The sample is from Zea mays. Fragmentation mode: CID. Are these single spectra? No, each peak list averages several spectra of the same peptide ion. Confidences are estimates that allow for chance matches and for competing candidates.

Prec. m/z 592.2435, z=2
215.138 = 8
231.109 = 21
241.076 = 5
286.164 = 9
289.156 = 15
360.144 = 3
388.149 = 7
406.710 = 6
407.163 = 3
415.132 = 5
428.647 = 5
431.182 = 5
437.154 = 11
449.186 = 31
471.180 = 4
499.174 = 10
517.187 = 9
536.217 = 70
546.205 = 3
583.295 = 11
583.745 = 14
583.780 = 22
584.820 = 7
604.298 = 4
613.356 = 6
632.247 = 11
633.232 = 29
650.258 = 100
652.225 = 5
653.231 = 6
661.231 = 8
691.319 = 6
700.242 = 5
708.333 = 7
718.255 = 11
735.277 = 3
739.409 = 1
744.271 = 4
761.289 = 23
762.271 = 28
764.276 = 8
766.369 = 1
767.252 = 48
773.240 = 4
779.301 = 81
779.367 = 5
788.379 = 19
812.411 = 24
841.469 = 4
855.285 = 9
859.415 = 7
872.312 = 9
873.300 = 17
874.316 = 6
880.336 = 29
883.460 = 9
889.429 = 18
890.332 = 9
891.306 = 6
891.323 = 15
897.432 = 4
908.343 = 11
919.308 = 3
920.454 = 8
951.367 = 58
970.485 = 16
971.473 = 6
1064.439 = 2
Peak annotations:
m/z 289.156: y2 +NR
m/z 449.186: y3 +C[+57.0215]
m/z 536.217: y4 +S
m/z 650.258: y5 +N
m/z 779.301: y6 +E
m/z 908.343: y7 +E
m/z 735.277: b6
m/z 431.182: y3-H2O
m/z 632.247: y5-H2O
m/z 633.232: y5-NH3
m/z 761.289: y6-H2O
m/z 762.271: y6-NH3
m/z 890.332: y7-H2O
m/z 891.323: y7-NH3
m/z 388.149: b3-NH3
m/z 517.187: b4-NH3
m/z 718.255: b6-NH3
Top candidate: QFEENSC[+57.0215]NR
Certainty: confident
Modifications: carbamidomethylation on C7
Molecular formula: C46H70N16O19S
Monoisotopic mass: 1182.4724 Da
Intensity explained: 47%
Cleavages seen: 6 of 8